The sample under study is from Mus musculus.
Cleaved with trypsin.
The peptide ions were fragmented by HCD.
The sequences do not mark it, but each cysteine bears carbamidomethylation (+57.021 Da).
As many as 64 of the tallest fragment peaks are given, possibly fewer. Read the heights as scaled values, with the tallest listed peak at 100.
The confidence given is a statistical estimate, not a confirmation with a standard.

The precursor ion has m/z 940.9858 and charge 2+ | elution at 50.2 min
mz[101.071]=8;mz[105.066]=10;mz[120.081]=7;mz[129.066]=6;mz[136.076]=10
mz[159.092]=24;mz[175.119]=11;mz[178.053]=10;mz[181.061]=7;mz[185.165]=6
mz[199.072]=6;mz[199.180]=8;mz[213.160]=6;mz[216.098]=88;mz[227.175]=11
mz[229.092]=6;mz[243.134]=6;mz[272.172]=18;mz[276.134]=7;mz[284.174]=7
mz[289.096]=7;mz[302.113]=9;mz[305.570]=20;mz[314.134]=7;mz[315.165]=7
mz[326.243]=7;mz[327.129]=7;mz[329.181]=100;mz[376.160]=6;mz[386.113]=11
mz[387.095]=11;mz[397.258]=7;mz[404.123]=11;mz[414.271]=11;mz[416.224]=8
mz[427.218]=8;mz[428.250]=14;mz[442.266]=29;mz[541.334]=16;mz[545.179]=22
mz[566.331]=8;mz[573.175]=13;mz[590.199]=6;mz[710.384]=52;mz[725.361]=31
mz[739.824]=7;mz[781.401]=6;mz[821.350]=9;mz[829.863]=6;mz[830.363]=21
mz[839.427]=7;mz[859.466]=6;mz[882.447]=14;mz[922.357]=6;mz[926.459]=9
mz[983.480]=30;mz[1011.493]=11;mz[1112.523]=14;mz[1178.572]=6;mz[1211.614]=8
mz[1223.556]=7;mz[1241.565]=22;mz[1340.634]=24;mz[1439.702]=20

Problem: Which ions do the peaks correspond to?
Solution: [(284.17, "y2 +MK(+6)"), (397.26, "y3 +L"), (710.38, "y6 +PSE"), (839.43, "y7 +E"), (926.46, "y8 +S"), (983.48, "y9 +G"), (1112.52, "y10 +E"), (1241.57, "y11 +E"), (1340.63, "y12 +V"), (1439.70, "y13 +V"), (216.10, "b2 +SQ"), (329.18, "b3 +L"), (442.27, "b4 +I"), (541.33, "b5 +V"), (1223.56, "y11-18"), (199.07, "b2-17"), (414.27, "a4"), (185.17, "internal IV-28"), (199.18, "internal LI-28"), (213.16, "internal IV"), (227.18, "internal LI"), (243.13, "internal EL"), (314.13, "internal SEP"), (326.24, "internal LIV"), (427.22, "internal PSEL"), (101.07, "imm. Q")]

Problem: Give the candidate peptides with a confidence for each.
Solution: SQLIVVEEGSEPSELMK(+6) (confidence 99%)

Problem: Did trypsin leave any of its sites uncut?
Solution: No missed cleavages.